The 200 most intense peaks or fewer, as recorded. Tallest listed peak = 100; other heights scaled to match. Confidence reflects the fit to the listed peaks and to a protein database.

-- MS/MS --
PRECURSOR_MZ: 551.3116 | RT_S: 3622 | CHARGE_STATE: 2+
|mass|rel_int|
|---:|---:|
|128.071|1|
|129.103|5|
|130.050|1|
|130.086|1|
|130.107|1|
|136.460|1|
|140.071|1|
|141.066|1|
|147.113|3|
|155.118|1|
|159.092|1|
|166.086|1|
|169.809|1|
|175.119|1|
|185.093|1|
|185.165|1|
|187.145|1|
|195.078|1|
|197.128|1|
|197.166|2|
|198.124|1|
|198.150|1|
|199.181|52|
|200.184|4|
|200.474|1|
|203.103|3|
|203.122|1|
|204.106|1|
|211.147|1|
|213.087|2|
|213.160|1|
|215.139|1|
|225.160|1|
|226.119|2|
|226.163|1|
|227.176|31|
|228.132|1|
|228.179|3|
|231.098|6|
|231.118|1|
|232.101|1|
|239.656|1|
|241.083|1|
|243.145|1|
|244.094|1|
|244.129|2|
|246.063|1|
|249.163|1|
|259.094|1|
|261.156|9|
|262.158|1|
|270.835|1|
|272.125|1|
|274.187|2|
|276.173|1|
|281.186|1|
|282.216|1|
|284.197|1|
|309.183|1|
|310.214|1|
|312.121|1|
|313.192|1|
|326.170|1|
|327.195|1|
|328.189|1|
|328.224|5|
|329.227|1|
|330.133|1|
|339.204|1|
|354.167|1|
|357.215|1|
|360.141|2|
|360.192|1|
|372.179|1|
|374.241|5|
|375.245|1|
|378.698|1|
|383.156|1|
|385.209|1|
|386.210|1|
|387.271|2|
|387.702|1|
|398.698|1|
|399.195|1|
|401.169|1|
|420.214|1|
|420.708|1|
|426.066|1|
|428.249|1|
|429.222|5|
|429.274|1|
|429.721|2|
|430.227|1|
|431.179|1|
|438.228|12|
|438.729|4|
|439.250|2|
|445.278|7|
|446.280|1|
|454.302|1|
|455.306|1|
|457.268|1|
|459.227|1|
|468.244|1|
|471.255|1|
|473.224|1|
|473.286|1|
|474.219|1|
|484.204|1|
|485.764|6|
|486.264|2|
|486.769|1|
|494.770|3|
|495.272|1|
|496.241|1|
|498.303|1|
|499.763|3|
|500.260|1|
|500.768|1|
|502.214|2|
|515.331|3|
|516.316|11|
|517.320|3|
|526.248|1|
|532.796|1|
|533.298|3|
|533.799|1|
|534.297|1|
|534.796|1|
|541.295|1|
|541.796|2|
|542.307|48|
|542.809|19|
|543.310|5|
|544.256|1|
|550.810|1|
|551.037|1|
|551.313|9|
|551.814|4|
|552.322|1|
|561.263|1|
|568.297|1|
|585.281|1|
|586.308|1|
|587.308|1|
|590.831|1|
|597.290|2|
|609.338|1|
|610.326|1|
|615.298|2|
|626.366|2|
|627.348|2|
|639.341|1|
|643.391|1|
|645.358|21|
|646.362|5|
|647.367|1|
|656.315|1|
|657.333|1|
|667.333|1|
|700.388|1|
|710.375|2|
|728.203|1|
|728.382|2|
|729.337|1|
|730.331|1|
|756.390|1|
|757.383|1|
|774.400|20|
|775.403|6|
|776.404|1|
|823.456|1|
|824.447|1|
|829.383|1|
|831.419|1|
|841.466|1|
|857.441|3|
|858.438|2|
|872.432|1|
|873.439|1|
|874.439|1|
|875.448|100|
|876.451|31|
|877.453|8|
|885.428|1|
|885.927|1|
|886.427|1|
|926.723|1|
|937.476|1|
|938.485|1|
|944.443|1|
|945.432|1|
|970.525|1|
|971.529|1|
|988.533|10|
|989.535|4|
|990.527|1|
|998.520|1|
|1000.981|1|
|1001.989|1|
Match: LLTEEAALNK
How sure: 99%
Alternatives: nothing close
Formula: C48H84N12O17
Mass error: +0.8 ppm
Matched intensity: 87%
Source protein: Ankyrin repeat and MYND domain-containing protein 2 (ANKMY2, Q8IV38)
Protein positions: 187-196
Protein's organism: Homo sapiens
Neutral mass: 1100.609 Da
Order not shown by the fragments: none
Peak labels:
ion	m/z
y1-H2O	129.103
y1-NH3	130.086
y1-H2O isotope	130.107
y1	147.113
int LT-CO	187.145
int LT-H2O	197.128
a2	199.181
a2 isotope	200.184
int TE-CO	203.103
int TE-CO isotope	204.106
int TE-H2O	213.087
int LT	215.139
b2	227.176
int LN	228.132
b2 isotope	228.179
int TE	231.098
int TE isotope	232.101
int EE-H2O	241.083
y2-H2O	243.145
y2-NH3	244.129
int EE	259.094
y2	261.156
y2 isotope	262.158
int EAA	272.125
b3-H2O	310.214
int EEA-H2O	312.121
b3	328.224
b3 isotope	329.227
int EEA	330.133
y3-NH3	357.215
int TEE	360.141
y3	374.241
y3 isotope	375.245
y7-H2O(2+)	378.698
int EAAL	385.209
y7(2+)	387.702
int EEAA	401.169
y4-NH3	428.249
y8-H2O(2+)	429.222
a4	429.274
y8-H2O(2+) isotope	429.721
y8-H2O(2+) 2nd isotope	430.227
int TEEA	431.179
y8(2+)	438.228
y8(2+) isotope	438.729
y4	445.278
y4 isotope	446.280
b4	457.268
int LTEE	473.224
y9-H2O(2+)	485.764
y9-H2O(2+) isotope	486.264
y9-H2O(2+) 2nd isotope	486.769
y9(2+)	494.770
y9(2+) isotope	495.272
y5	516.316
y5 isotope	517.320
parent-H2O(2+)	542.307
parent-H2O(2+) isotope	542.809
parent-H2O(2+) 2nd isotope	543.310
parent(2+)	551.313
parent(2+) isotope	551.814
b5-H2O	568.297
b5	586.308
b5 isotope	587.308
y6-H2O	627.348
b6-H2O	639.341
y6	645.358
y6 isotope	646.362
y6 2nd isotope	647.367
a7	700.388
b7-H2O	710.375
b7	728.382
y7-H2O	756.390
y7	774.400
y7 isotope	775.403
y7 2nd isotope	776.404
b8-H2O	823.456
b8	841.466
y8-H2O	857.441
y8-H2O isotope	858.438
y8	875.448
y8 isotope	876.451
y8 2nd isotope	877.453
b9-NH3	938.485
y9-H2O	970.525
y9-H2O isotope	971.529
y9	988.533
y9 isotope	989.535

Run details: The analysed material came from Homo sapiens. The experiment used HCD for fragmentation.